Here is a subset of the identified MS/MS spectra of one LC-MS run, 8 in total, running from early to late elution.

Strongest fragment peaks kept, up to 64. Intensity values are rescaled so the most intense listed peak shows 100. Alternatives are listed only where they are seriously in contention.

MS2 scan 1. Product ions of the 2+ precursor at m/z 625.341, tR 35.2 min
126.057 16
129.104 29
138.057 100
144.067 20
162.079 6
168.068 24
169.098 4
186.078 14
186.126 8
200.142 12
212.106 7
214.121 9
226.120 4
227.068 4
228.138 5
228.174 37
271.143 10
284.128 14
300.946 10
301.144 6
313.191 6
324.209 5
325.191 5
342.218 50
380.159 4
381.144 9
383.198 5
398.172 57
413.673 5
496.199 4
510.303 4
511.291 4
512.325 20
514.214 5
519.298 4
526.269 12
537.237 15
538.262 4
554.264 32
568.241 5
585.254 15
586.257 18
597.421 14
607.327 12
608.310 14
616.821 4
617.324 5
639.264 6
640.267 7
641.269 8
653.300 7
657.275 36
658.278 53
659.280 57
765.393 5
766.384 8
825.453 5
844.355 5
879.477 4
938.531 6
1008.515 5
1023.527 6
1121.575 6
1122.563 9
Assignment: KNEIINEYAR 90%
Backbone bonds with an ion: 3 of 9; Order not fixed by the main ion series: N2-I4, I5-N6, E7-R10
Assigned peaks:
126.057 16 unassigned
129.104 29 unassigned
138.057 100 unassigned
144.067 20 unassigned
162.079 6 unassigned
168.068 24 unassigned
169.098 4 unassigned
186.078 14 unassigned
186.126 8 unassigned
200.142 12 unassigned
212.106 7 unassigned
214.121 9 unassigned
226.120 4 b2-17
227.068 4 unassigned
228.138 5 unassigned
228.174 37 unassigned
271.143 10 unassigned
284.128 14 unassigned
300.946 10 unassigned
301.144 6 unassigned
313.191 6 unassigned
324.209 5 unassigned
325.191 5 unassigned
342.218 50 unassigned
380.159 4 unassigned
381.144 9 unassigned
383.198 5 y6^2
398.172 57 unassigned
413.673 5 unassigned
496.199 4 unassigned
510.303 4 unassigned
511.291 4 unassigned
512.325 20 unassigned
514.214 5 unassigned
519.298 4 unassigned
526.269 12 unassigned
537.237 15 unassigned
538.262 4 y4
554.264 32 unassigned
568.241 5 unassigned
585.254 15 unassigned
586.257 18 unassigned
597.421 14 unassigned
607.327 12 unassigned
608.310 14 unassigned
616.821 4 precursor-17^2
617.324 5 precursor-17^2 iso1
639.264 6 unassigned
640.267 7 unassigned
641.269 8 unassigned
653.300 7 unassigned
657.275 36 unassigned
658.278 53 unassigned
659.280 57 unassigned
765.393 5 y6
766.384 8 unassigned
825.453 5 unassigned
844.355 5 unassigned
879.477 4 unassigned
938.531 6 unassigned
1008.515 5 unassigned
1023.527 6 unassigned
1121.575 6 y9
1122.563 9 unassigned

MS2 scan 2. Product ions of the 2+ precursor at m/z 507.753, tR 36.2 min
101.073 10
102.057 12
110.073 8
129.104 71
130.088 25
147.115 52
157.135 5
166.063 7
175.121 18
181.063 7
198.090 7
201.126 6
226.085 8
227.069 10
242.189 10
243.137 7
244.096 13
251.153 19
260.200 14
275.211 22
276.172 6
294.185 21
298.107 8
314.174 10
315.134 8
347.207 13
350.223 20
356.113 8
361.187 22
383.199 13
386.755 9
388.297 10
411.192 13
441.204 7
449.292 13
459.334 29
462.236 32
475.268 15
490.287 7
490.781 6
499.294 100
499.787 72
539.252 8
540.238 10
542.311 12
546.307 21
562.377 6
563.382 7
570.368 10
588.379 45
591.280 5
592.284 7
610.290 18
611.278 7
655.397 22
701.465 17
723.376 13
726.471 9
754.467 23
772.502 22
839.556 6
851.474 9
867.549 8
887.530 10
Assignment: (pyro)-QEDLAQATR 90%
Backbone bonds with an ion: 6 of 8; Order not fixed by the main ion series: Q1-D3
Assigned peaks:
101.073 10 Q immonium
102.057 12 E immonium
110.073 8 unassigned
129.104 71 unassigned
130.088 25 unassigned
147.115 52 unassigned
157.135 5 unassigned
166.063 7 unassigned
175.121 18 y1
181.063 7 unassigned
198.090 7 unassigned
201.126 6 unassigned
226.085 8 unassigned
227.069 10 unassigned
242.189 10 unassigned
243.137 7 unassigned
244.096 13 unassigned
251.153 19 unassigned
260.200 14 unassigned
275.211 22 unassigned
276.172 6 y2
294.185 21 unassigned
298.107 8 unassigned
314.174 10 unassigned
315.134 8 unassigned
347.207 13 y3
350.223 20 unassigned
356.113 8 b3
361.187 22 unassigned
383.199 13 unassigned
386.755 9 unassigned
388.297 10 unassigned
411.192 13 unassigned
441.204 7 unassigned
449.292 13 unassigned
459.334 29 unassigned
462.236 32 unassigned
475.268 15 y4
490.287 7 unassigned
490.781 6 unassigned
499.294 100 unassigned
499.787 72 unassigned
539.252 8 unassigned
540.238 10 b5
542.311 12 unassigned
546.307 21 y5
562.377 6 unassigned
563.382 7 unassigned
570.368 10 unassigned
588.379 45 unassigned
591.280 5 unassigned
592.284 7 unassigned
610.290 18 unassigned
611.278 7 unassigned
655.397 22 unassigned
701.465 17 unassigned
723.376 13 unassigned
726.471 9 unassigned
754.467 23 unassigned
772.502 22 unassigned
839.556 6 unassigned
851.474 9 unassigned
867.549 8 unassigned
887.530 10 unassigned

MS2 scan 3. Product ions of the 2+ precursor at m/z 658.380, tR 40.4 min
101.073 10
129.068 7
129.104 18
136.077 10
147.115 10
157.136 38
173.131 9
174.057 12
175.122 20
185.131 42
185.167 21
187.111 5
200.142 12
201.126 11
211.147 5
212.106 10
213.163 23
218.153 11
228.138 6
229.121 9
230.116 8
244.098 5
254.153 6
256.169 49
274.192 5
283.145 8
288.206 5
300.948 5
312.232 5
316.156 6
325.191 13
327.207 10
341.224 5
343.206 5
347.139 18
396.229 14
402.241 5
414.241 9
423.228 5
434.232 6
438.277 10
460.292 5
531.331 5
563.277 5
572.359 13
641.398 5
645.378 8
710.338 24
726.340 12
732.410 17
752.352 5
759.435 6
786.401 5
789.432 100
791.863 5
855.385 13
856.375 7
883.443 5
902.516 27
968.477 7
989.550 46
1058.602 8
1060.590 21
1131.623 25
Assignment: AIAASIGSNASVVR 99%
Backbone bonds with an ion: 11 of 13; Order not fixed by the main ion series: A1-I2, S11-V12
Assigned peaks:
101.073 10 unassigned
129.068 7 unassigned
129.104 18 unassigned
136.077 10 unassigned
147.115 10 unassigned
157.136 38 a2
173.131 9 SI-28 internal
174.057 12 unassigned
175.122 20 y1
185.131 42 b2
185.167 21 unassigned
187.111 5 SV internal
200.142 12 unassigned
201.126 11 SI internal
211.147 5 unassigned
212.106 10 AAS-18 internal
213.163 23 unassigned
218.153 11 unassigned
228.138 6 unassigned
229.121 9 unassigned
230.116 8 AAS internal
244.098 5 unassigned
254.153 6 unassigned
256.169 49 b3
274.192 5 y2
283.145 8 unassigned
288.206 5 unassigned
300.948 5 unassigned
312.232 5 unassigned
316.156 6 unassigned
325.191 13 unassigned
327.207 10 b4
341.224 5 unassigned
343.206 5 unassigned
347.139 18 unassigned
396.229 14 b5-18
402.241 5 unassigned
414.241 9 b5
423.228 5 unassigned
434.232 6 unassigned
438.277 10 unassigned
460.292 5 y4
531.331 5 y5
563.277 5 unassigned
572.359 13 unassigned
641.398 5 unassigned
645.378 8 y6
710.338 24 unassigned
726.340 12 unassigned
732.410 17 y7
752.352 5 unassigned
759.435 6 unassigned
786.401 5 unassigned
789.432 100 y8
791.863 5 unassigned
855.385 13 unassigned
856.375 7 unassigned
883.443 5 unassigned
902.516 27 y9
968.477 7 unassigned
989.550 46 y10
1058.602 8 unassigned
1060.590 21 y11
1131.623 25 y12

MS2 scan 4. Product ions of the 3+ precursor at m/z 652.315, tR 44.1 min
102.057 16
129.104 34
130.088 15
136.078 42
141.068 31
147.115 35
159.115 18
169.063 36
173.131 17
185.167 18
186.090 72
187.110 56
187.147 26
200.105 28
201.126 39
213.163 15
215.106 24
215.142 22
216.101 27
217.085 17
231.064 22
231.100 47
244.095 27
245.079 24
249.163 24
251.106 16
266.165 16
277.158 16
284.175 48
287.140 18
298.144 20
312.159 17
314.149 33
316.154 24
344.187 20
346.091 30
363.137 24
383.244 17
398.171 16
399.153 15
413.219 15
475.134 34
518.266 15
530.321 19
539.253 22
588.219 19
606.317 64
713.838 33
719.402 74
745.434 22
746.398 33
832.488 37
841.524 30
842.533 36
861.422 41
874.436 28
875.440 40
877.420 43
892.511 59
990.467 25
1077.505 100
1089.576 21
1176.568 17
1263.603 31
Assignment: ANTEIYSVSEDSEFVHK 99%
Backbone bonds with an ion: 13 of 16; Order not fixed by the main ion series: A1-N2, E4-I5, S12-E13
Assigned peaks:
102.057 16 E immonium
129.104 34 y1-18
130.088 15 y1-17
136.078 42 Y immonium
141.068 31 unassigned
147.115 35 y1
159.115 18 unassigned
169.063 36 b2-17
173.131 17 unassigned
185.167 18 unassigned
186.090 72 b2
187.110 56 unassigned
187.147 26 unassigned
200.105 28 unassigned
201.126 39 unassigned
213.163 15 unassigned
215.106 24 unassigned
215.142 22 unassigned
216.101 27 unassigned
217.085 17 unassigned
231.064 22 unassigned
231.100 47 unassigned
244.095 27 unassigned
245.079 24 unassigned
249.163 24 unassigned
251.106 16 unassigned
266.165 16 y2-18
277.158 16 unassigned
284.175 48 y2
287.140 18 b3
298.144 20 VSE-18 internal
312.159 17 unassigned
314.149 33 unassigned
316.154 24 VSE internal
344.187 20 TEI internal
346.091 30 unassigned
363.137 24 unassigned
383.244 17 y3
398.171 16 b4-18
399.153 15 b4-17
413.219 15 unassigned
475.134 34 unassigned
518.266 15 unassigned
530.321 19 y4
539.253 22 y9^2
588.219 19 unassigned
606.317 64 unassigned
713.838 33 y12^2
719.402 74 unassigned
745.434 22 unassigned
746.398 33 y6
832.488 37 unassigned
841.524 30 unassigned
842.533 36 unassigned
861.422 41 y7
874.436 28 unassigned
875.440 40 unassigned
877.420 43 unassigned
892.511 59 unassigned
990.467 25 y8
1077.505 100 y9
1089.576 21 unassigned
1176.568 17 y10
1263.603 31 y11

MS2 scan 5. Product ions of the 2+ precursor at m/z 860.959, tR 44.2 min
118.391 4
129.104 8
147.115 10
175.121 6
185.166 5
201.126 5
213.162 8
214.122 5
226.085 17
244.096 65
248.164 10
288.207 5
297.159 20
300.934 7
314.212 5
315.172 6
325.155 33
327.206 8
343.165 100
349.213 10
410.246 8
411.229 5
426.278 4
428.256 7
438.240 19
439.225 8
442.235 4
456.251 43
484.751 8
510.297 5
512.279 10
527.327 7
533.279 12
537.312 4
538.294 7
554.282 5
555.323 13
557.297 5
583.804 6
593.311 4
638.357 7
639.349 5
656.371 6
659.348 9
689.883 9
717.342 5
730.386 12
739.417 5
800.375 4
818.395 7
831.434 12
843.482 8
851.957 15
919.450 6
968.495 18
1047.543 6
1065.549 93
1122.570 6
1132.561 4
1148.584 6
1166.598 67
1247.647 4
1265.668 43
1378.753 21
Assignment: ENVLVTPHTAFYTTK 99%
Backbone bonds with an ion: 13 of 14; Order not fixed by the main ion series: E1-N2
Assigned peaks:
118.391 4 unassigned
129.104 8 y1-18
147.115 10 y1
175.121 6 unassigned
185.166 5 VL-28 internal
201.126 5 VT internal
213.162 8 VL internal
214.122 5 NV internal
226.085 17 b2-18
244.096 65 b2
248.164 10 y2
288.207 5 unassigned
297.159 20 unassigned
300.934 7 unassigned
314.212 5 LVT internal
315.172 6 a3
325.155 33 b3-18
327.206 8 NVL internal
343.165 100 b3
349.213 10 y3
410.246 8 unassigned
411.229 5 unassigned
426.278 4 NVLV internal
428.256 7 a4
438.240 19 b4-18
439.225 8 b4-17
442.235 4 unassigned
456.251 43 b4
484.751 8 y8^2
510.297 5 unassigned
512.279 10 y4
527.327 7 a5
533.279 12 y9^2
537.312 4 b5-18
538.294 7 b5-17
554.282 5 PHTAF internal
555.323 13 b5
557.297 5 unassigned
583.804 6 y10^2
593.311 4 unassigned
638.357 7 b6-18
639.349 5 b6-17
656.371 6 b6
659.348 9 y5
689.883 9 y12^2
717.342 5 PHTAFY internal
730.386 12 y6
739.417 5 y13^2
800.375 4 unassigned
818.395 7 unassigned
831.434 12 y7
843.482 8 unassigned
851.957 15 precursor-18^2
919.450 6 unassigned
968.495 18 y8
1047.543 6 y9-18
1065.549 93 y9
1122.570 6 unassigned
1132.561 4 unassigned
1148.584 6 y10-18
1166.598 67 y10
1247.647 4 y11-18
1265.668 43 y11
1378.753 21 y12

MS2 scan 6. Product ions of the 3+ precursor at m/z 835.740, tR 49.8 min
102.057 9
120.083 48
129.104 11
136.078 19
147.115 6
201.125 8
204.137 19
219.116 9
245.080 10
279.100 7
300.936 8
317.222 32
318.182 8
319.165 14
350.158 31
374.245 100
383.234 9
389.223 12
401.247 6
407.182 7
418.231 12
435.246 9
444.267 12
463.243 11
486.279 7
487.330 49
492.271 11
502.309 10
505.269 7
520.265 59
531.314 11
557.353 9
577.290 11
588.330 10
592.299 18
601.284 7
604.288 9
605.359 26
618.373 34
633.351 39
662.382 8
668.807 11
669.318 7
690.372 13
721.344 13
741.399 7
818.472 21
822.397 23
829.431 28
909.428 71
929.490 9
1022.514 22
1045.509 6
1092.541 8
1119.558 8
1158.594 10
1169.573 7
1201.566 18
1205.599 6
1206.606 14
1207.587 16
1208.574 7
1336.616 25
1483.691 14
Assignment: GVVDRVDTSYDEFISTESTQEK 99%
Backbone bonds with an ion: 12 of 21; Order not fixed by the main ion series: G1-D7, T8-S9, T19-E21
Assigned peaks:
102.057 9 E immonium
120.083 48 F immonium
129.104 11 a2
136.078 19 Y immonium
147.115 6 y1
201.125 8 unassigned
204.137 19 unassigned
219.116 9 unassigned
245.080 10 unassigned
279.100 7 unassigned
300.936 8 unassigned
317.222 32 unassigned
318.182 8 unassigned
319.165 14 unassigned
350.158 31 unassigned
374.245 100 unassigned
383.234 9 unassigned
389.223 12 unassigned
401.247 6 unassigned
407.182 7 unassigned
418.231 12 unassigned
435.246 9 unassigned
444.267 12 unassigned
463.243 11 unassigned
486.279 7 unassigned
487.330 49 unassigned
492.271 11 unassigned
502.309 10 unassigned
505.269 7 y4
520.265 59 unassigned
531.314 11 unassigned
557.353 9 unassigned
577.290 11 unassigned
588.330 10 unassigned
592.299 18 y5
601.284 7 unassigned
604.288 9 b11^2
605.359 26 unassigned
618.373 34 unassigned
633.351 39 unassigned
662.382 8 unassigned
668.807 11 b12^2
669.318 7 unassigned
690.372 13 unassigned
721.344 13 y6
741.399 7 b7
818.472 21 unassigned
822.397 23 y7
829.431 28 unassigned
909.428 71 y8
929.490 9 b9
1022.514 22 y9
1045.509 6 unassigned
1092.541 8 b10
1119.558 8 unassigned
1158.594 10 unassigned
1169.573 7 y10
1201.566 18 unassigned
1205.599 6 unassigned
1206.606 14 unassigned
1207.587 16 b11
1208.574 7 unassigned
1336.616 25 b12
1483.691 14 b13

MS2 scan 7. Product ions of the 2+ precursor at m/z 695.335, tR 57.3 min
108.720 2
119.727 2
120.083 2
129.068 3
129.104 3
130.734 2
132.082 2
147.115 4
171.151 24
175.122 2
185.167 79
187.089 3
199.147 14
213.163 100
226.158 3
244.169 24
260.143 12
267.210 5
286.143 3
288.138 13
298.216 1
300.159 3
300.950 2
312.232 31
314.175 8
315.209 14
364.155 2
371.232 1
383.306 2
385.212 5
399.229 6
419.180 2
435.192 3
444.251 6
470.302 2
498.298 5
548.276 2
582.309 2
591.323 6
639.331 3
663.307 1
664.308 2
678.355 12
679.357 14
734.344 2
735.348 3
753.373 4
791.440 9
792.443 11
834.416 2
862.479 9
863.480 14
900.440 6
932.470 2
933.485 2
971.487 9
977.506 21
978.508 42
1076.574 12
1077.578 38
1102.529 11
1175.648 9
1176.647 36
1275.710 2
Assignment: TWMAFNGPYFR 90%
Backbone bonds with an ion: 7 of 10; Order not fixed by the main ion series: T1-W2, P8-F10
Assigned peaks:
108.720 2 unassigned
119.727 2 unassigned
120.083 2 F immonium
129.068 3 unassigned
129.104 3 unassigned
130.734 2 unassigned
132.082 2 unassigned
147.115 4 unassigned
171.151 24 unassigned
175.122 2 y1
185.167 79 unassigned
187.089 3 unassigned
199.147 14 unassigned
213.163 100 unassigned
226.158 3 unassigned
244.169 24 unassigned
260.143 12 a2
267.210 5 unassigned
286.143 3 unassigned
288.138 13 b2
298.216 1 unassigned
300.159 3 unassigned
300.950 2 unassigned
312.232 31 unassigned
314.175 8 unassigned
315.209 14 unassigned
364.155 2 unassigned
371.232 1 unassigned
383.306 2 unassigned
385.212 5 unassigned
399.229 6 unassigned
419.180 2 b3
435.192 3 unassigned
444.251 6 unassigned
470.302 2 unassigned
498.298 5 unassigned
548.276 2 unassigned
582.309 2 y4
591.323 6 unassigned
639.331 3 y5
663.307 1 unassigned
664.308 2 unassigned
678.355 12 unassigned
679.357 14 unassigned
734.344 2 unassigned
735.348 3 unassigned
753.373 4 y6
791.440 9 unassigned
792.443 11 unassigned
834.416 2 unassigned
862.479 9 unassigned
863.480 14 unassigned
900.440 6 y7
932.470 2 unassigned
933.485 2 unassigned
971.487 9 y8
977.506 21 unassigned
978.508 42 unassigned
1076.574 12 unassigned
1077.578 38 unassigned
1102.529 11 y9
1175.648 9 unassigned
1176.647 36 unassigned
1275.710 2 unassigned
Probably co-isolated: LVVVDALSFEAPK (2+, m/z 694.40): 147.115 [y1]; 213.163 [b2]; 244.169 [y2]; 312.232 [b3]; 315.209 [y3]; 444.251 [y4]; 591.323 [y5]; 678.355 [y6]; 791.440 [y7]; 862.479 [y8]; 977.506 [y9]; 1076.574 [y10]; 1175.648 [y11]

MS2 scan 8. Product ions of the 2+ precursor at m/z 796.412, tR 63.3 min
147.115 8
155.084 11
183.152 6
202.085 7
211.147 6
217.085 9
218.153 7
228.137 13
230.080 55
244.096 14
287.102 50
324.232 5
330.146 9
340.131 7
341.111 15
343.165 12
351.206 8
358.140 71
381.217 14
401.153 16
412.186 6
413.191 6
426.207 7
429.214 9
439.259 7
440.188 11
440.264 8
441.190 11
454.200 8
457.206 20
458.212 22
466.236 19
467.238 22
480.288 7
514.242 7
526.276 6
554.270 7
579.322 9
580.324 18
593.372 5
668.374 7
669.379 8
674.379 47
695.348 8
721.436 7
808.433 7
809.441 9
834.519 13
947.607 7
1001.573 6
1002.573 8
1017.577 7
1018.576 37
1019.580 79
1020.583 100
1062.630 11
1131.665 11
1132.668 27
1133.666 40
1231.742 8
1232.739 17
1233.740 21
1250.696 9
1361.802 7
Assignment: DEPGMDILQIVYAK 90%
Backbone bonds with an ion: 11 of 13; Order not fixed by the main ion series: D1-E2, G4-M5
Assigned peaks:
147.115 8 y1
155.084 11 unassigned
183.152 6 unassigned
202.085 7 unassigned
211.147 6 unassigned
217.085 9 a2
218.153 7 y2
228.137 13 unassigned
230.080 55 unassigned
244.096 14 unassigned
287.102 50 unassigned
324.232 5 unassigned
330.146 9 unassigned
340.131 7 unassigned
341.111 15 unassigned
343.165 12 unassigned
351.206 8 unassigned
358.140 71 unassigned
381.217 14 y3
401.153 16 unassigned
412.186 6 unassigned
413.191 6 unassigned
426.207 7 unassigned
429.214 9 unassigned
439.259 7 unassigned
440.188 11 unassigned
440.264 8 unassigned
441.190 11 unassigned
454.200 8 unassigned
457.206 20 unassigned
458.212 22 unassigned
466.236 19 unassigned
467.238 22 unassigned
480.288 7 y4
514.242 7 unassigned
526.276 6 unassigned
554.270 7 unassigned
579.322 9 unassigned
580.324 18 unassigned
593.372 5 y5
668.374 7 unassigned
669.379 8 unassigned
674.379 47 y12^2
695.348 8 unassigned
721.436 7 y6
808.433 7 unassigned
809.441 9 unassigned
834.519 13 y7
947.607 7 y8
1001.573 6 unassigned
1002.573 8 unassigned
1017.577 7 unassigned
1018.576 37 unassigned
1019.580 79 unassigned
1020.583 100 unassigned
1062.630 11 y9
1131.665 11 unassigned
1132.668 27 unassigned
1133.666 40 unassigned
1231.742 8 unassigned
1232.739 17 unassigned
1233.740 21 unassigned
1250.696 9 y11
1361.802 7 unassigned

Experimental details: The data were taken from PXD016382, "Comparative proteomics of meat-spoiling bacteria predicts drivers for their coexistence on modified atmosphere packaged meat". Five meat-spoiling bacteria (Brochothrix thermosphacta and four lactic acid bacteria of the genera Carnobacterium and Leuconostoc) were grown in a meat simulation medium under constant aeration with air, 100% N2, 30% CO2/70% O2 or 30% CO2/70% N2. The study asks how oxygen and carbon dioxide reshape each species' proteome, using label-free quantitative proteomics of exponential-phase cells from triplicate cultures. The protease here was trypsin. Instrument used: Q Exactive HF-X. Fragmentation used: HCD.